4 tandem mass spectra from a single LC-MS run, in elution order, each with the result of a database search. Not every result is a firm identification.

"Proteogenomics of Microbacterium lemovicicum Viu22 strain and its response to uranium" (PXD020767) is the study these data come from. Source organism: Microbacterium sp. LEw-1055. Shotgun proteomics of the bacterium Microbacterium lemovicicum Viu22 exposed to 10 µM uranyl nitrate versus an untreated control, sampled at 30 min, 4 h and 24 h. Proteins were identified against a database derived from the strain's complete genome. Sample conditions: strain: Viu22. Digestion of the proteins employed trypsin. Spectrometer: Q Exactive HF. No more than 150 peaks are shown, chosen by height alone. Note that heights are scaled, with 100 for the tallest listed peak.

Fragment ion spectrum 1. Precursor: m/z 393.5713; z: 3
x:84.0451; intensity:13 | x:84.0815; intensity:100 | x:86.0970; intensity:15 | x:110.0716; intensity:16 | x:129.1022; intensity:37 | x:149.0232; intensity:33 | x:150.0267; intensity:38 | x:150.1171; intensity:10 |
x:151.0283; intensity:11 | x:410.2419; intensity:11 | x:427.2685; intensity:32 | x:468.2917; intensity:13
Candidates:
- KNIAVGQAHIK (60%)
Fragment ions:
  84.05 imm(Q-17)
  84.08 imm(K-17)
  86.10 imm(L/I)
  110.07 imm(H)
  129.10 y1-18
  410.24 b4-17
  427.27 b4
  468.29 y4

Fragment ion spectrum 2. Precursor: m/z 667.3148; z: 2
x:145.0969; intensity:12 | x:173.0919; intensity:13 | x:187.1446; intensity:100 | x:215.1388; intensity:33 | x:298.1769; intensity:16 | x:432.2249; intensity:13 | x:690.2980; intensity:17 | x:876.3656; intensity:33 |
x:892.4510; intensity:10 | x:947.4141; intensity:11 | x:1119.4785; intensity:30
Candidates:
- TLTAAGEEEGAER (90%)
Fragment ions:
  145.10 internal-TA-28
  173.09 internal-TA
  187.14 a2
  215.14 b2
  298.18 b3-18
  432.22 y4
  690.30 y6
  876.37 y8
  947.41 y9
  1119.48 y11

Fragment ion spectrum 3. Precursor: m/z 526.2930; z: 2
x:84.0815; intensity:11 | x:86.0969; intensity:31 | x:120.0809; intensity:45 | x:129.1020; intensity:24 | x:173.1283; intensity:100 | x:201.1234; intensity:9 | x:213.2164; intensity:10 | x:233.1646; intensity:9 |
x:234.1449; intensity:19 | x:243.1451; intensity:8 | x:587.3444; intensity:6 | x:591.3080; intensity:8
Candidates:
- SIFLNKDSK (90%)
Fragment ions:
  84.08 imm(K-17)
  86.10 imm(L/I)
  120.08 imm(F)
  129.10 y1-18
  173.13 a2
  201.12 b2
  234.14 y2
  243.15 internal-NK
  591.31 y5

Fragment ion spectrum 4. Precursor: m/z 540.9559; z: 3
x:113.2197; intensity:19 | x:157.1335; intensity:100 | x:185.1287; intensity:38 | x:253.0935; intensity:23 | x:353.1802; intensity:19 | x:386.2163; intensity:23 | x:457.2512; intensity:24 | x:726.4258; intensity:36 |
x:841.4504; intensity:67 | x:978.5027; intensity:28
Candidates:
- LALDVMHDGLVAGGPR (90%)
Fragment ions:
  157.13 a2
  185.13 b2
  253.09 internal-HD
  386.22 y4
  457.25 y5
  726.43 y8
  841.45 y9
  978.50 y10